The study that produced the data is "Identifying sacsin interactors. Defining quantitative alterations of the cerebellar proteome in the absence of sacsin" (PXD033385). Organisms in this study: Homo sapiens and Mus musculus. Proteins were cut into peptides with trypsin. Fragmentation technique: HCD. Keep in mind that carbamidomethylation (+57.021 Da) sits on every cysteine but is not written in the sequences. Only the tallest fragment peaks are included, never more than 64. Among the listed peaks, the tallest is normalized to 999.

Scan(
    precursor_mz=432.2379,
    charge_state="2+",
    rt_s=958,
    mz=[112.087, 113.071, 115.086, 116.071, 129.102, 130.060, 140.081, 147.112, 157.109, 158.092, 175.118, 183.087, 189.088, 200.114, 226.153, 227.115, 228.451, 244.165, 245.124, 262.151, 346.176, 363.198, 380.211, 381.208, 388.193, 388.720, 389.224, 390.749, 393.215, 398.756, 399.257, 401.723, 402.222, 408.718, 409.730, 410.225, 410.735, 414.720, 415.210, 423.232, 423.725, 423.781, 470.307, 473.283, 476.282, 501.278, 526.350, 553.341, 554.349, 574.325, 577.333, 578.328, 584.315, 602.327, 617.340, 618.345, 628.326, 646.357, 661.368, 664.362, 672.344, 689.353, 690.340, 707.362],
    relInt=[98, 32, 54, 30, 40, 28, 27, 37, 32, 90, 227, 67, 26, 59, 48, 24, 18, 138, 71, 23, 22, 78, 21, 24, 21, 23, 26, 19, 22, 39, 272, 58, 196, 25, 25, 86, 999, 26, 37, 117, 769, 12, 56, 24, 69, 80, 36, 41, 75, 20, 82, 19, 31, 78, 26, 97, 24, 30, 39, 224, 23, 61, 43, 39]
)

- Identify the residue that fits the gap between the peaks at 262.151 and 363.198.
  The residue mass of threonine (T) is 101.048, which matches the gap of 101.047.

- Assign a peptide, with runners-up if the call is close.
  (+43.01)-RSTITSR [0.85]

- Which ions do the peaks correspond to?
  423.725 -> p-NH3^2+, 175.118 -> y1, 664.362 -> y6, 423.232 -> p-H2O^2+, 112.087 -> imm. R-NH3, 158.092 -> y1-NH3, 577.333 -> y5, 501.278 -> b4, 363.198 -> y3, 602.327 -> b5, 245.124 -> y2-NH3, 476.282 -> y4, 689.353 -> b6, 200.114 -> b1, 157.109 -> y1-H2O, 584.315 -> b5-H2O, 646.357 -> y6-H2O, 189.088 -> internal-ST, 473.283 -> a4, 262.151 -> y2, 346.176 -> y3-NH3, 388.193 -> b3

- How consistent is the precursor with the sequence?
  Calculated m/z: 432.2383; error: -1.0 ppm.